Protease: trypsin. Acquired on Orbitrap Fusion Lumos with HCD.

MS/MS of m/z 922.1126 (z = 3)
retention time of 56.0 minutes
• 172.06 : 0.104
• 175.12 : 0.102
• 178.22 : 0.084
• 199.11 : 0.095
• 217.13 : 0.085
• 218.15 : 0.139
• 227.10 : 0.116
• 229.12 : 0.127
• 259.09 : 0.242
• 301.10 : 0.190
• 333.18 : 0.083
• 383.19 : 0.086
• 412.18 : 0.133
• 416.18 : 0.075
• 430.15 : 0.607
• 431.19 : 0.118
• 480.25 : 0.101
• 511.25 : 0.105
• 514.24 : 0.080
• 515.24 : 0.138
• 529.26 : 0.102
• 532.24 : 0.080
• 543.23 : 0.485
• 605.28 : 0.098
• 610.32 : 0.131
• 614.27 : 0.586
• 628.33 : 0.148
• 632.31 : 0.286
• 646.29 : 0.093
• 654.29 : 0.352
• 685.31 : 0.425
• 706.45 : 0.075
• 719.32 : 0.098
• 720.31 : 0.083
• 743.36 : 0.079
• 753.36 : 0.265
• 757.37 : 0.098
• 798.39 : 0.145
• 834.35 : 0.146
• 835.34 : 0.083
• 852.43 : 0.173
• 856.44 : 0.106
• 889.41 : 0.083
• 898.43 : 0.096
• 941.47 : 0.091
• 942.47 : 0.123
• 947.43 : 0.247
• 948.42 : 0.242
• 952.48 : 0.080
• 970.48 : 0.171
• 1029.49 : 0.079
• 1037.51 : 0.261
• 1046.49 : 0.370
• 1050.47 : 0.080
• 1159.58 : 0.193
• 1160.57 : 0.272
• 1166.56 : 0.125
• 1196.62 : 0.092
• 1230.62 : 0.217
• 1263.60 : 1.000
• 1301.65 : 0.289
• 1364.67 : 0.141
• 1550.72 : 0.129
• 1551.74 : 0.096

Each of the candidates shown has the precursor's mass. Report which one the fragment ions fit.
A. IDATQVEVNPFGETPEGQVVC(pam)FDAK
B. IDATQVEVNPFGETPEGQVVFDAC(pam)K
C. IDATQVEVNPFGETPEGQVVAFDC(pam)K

Option A.

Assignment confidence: 0.90
Peaks accounted for: y2 218.15; b2 229.12; y3 333.18; b4-H2O 383.19; internal PEGQ 412.18; internal PFGE 431.19; y4 480.25; b5-H2O 511.25; b5 529.26; internal PFGET 532.24; b6-H2O 610.32; b6 628.33; y11++ 632.31; y5 654.29; y6 753.36; b7 757.37; y7 852.43; b8 856.44; y16-NH3++ 889.41; b9-H2O 952.48; b9 970.48; y9 1037.51; y10 1166.56; y11 1263.60; y12 1364.67; y14 1550.72